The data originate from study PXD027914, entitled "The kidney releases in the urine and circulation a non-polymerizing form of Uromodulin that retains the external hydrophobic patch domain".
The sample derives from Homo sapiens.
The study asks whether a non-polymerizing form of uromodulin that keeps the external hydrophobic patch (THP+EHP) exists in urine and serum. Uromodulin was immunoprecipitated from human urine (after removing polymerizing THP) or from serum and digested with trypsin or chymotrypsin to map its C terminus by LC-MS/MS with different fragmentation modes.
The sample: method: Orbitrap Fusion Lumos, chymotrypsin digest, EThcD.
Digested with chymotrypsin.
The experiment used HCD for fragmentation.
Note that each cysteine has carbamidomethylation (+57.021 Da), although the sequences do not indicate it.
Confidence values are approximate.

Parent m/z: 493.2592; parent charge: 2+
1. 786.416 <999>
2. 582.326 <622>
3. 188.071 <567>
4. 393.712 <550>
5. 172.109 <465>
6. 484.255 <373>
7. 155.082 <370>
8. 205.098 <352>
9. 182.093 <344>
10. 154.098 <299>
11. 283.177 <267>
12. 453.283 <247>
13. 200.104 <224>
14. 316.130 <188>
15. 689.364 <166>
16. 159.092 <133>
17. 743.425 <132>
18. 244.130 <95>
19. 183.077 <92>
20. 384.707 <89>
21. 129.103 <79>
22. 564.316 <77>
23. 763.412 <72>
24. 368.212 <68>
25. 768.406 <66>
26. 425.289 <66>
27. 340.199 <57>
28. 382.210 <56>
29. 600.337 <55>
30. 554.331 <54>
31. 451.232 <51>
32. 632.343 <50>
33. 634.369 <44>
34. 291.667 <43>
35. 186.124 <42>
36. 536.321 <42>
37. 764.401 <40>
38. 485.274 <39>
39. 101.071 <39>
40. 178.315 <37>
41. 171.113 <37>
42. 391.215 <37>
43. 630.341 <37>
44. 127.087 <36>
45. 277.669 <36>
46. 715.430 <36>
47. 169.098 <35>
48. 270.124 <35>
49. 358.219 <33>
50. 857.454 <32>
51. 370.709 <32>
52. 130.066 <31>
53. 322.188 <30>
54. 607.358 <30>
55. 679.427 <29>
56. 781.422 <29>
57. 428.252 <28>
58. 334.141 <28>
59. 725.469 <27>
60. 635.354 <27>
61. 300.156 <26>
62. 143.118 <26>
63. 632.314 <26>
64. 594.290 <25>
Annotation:
* 205.098 = y1
* 334.141 = y2
* 632.343 = y5
* 689.364 = y6
* 786.416 = y7
* 393.712 = y7^2+
* 857.454 = y8
* 200.104 = b2
* 781.422 = b8
* 391.215 = b8^2+
* 316.130 = y2-18
* 768.406 = y7-18
* 384.707 = y7-18^2+
* 182.093 = b2-18
* 183.077 = b2-17
* 634.369 = b7-18
* 635.354 = b7-17
* 763.412 = b8-18
* 764.401 = b8-17
* 382.210 = b8-18^2+
* 101.071 = a1
* 172.109 = a2
* 484.255 = prec-18^2+
* 127.087 = internal PG-28
* 143.118 = internal GL-28
* 155.082 = internal PG
* 169.098 = internal AP
* 171.113 = internal GL
* 186.124 = internal GK
* 283.177 = internal PGK
* 300.156 = internal GLE
* 340.199 = internal PGKG
* 428.252 = internal KGLE
* 453.283 = internal PGKGL
* 582.326 = internal PGKGLE
* 159.092 = immonium W
Likeliest peptide: QAPGKGLEW [firm]
Elemental formula: C45H68N12O13; Theoretical neutral mass: 984.5029 Da; Precursor mass error: +1.0 ppm; Share of listed intensity explained: 75%; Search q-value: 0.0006; Termini: one end was not made by the enzyme